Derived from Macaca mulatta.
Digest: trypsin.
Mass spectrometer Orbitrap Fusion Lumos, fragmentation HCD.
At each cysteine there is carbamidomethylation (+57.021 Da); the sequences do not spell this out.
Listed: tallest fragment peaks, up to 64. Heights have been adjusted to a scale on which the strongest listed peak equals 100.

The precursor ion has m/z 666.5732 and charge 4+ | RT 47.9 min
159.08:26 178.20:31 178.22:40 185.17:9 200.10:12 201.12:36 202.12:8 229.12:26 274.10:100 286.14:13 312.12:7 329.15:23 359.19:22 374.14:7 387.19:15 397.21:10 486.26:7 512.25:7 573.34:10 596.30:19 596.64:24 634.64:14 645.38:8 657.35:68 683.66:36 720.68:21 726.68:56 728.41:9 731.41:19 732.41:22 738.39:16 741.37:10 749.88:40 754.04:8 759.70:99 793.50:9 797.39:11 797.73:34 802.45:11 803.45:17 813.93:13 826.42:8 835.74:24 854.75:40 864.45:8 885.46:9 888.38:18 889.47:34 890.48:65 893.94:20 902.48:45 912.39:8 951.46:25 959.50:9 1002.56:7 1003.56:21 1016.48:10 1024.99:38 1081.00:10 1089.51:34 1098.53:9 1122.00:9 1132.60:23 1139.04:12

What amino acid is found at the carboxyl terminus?
Arginine, R.

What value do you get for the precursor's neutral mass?
2662.264 Da, i.e. (m/z − 1.00728) × 4.

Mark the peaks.
959.50 [y8] | 749.88 [y12^2] | 813.93 [y13^2] | 893.94 [y14^2] | 596.30 [y14^3] | 951.46 [y15^2] | 634.64 [y15^3] | 1024.99 [y16^2] | 683.66 [y16^3] | 1089.51 [y17^2] | 726.68 [y17^3] | 1139.04 [y18^2] | 759.70 [y18^3] | 797.39 [y19^3] | 835.74 [y20^3] | 854.75 [y21^3] | 159.08 [b2] | 274.10 [b3] | 387.19 [b4] | 486.26 [b5] | 741.37 [y12-17^2] | 1016.48 [y16-17^2] | 1081.00 [y17-17^2] | 359.19 [a4] | 201.12 [internal DI-28] | 229.12 [internal DI] | 286.14 [internal GDI] | 596.64 [y14^3 13C]

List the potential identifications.
TGDIVEFDCKYGYRPTKSHSFR (99%)
Another precursor seems to contribute: QAEISASAPTSLR [z=2] - 200.10 [b2] | 329.15 [b3] | 731.41 [y7] | 802.45 [y8] | 889.47 [y9] | 1002.56 [y10]